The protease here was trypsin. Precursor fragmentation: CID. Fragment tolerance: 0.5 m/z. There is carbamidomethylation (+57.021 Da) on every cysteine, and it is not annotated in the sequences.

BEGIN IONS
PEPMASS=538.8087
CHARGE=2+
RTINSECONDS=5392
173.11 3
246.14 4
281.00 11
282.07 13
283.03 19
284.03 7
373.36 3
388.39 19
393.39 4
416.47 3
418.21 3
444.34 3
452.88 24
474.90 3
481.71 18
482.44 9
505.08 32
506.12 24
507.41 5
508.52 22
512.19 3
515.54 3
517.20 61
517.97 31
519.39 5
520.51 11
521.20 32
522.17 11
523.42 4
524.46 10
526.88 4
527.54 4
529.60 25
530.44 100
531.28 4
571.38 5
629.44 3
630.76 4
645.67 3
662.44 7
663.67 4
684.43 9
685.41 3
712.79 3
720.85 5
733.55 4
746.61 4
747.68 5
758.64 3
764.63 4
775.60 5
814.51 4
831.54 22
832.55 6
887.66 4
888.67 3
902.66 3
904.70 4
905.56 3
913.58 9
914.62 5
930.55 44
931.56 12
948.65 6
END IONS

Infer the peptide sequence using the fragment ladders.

The neutral mass of the precursor (m/z 538.8087, 2+) is 1075.603 Da.

For the y series, read from the C-terminus and start from water plus a proton (19.018):
y2 246.14: +227.12 = a gap (could be A + R, or K/Q + V, or L/I + N, in either order)
y3 393.39: +147.25 = F
y5 662.44: +269.05 = a gap (could be L/I + R, in either order)
y6 775.60: +113.16 = L/I
y7 904.70: +129.10 = E
Delta (MH+ - last y): 171.91 = a gap (could be A + T, or D + G, in either order)

The b-ion series, read from the N-terminus, with a start of 1.007 (one proton):
b ion 173.11: +172.10 = a gap (could be A + T, or D + G, in either order)
b ion 571.38: +398.27 = a gap (residues unknown)
b ion 684.43: +113.05 = L/I
b ion 831.54: +147.11 = F
b ion 930.55: +99.01 = V
What remains between the final b ion and the whole peptide (MH+, less water)? 128.05 = K/Q

b 571.38 plus y 662.44 differs from the neutral mass plus two protons by 156.20 = R

What the steps support is {172.10}ELRLFV(K/Q); they leave the rest open. L stands for leucine or isoleucine, which have the same mass.

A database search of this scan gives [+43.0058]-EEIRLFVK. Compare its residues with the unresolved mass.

- [+43.0058]-E: calculated 172.048, observed 172.10
The whole peptide comes to 1075.603 Da, against 1075.603 measured.

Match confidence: probable, 85%
Fragment ions: [(930.55, "b7"), (529.60, "precursor-H2O++"), (452.88, "y7++"), (831.54, "b6"), (388.39, "y6++"), (931.56, "b7 13C"), (913.58, "b7-NH3"), (684.43, "b5"), (662.44, "y5"), (832.55, "b6 13C"), (914.62, "b7-NH3 13C"), (571.38, "b4"), (775.60, "y6"), (887.66, "y7-NH3"), (246.14, "y2"), (904.70, "y7"), (814.51, "b6-NH3"), (393.39, "y3"), (685.41, "b5 13C"), (173.11, "b1"), (888.67, "y7-NH3 13C")]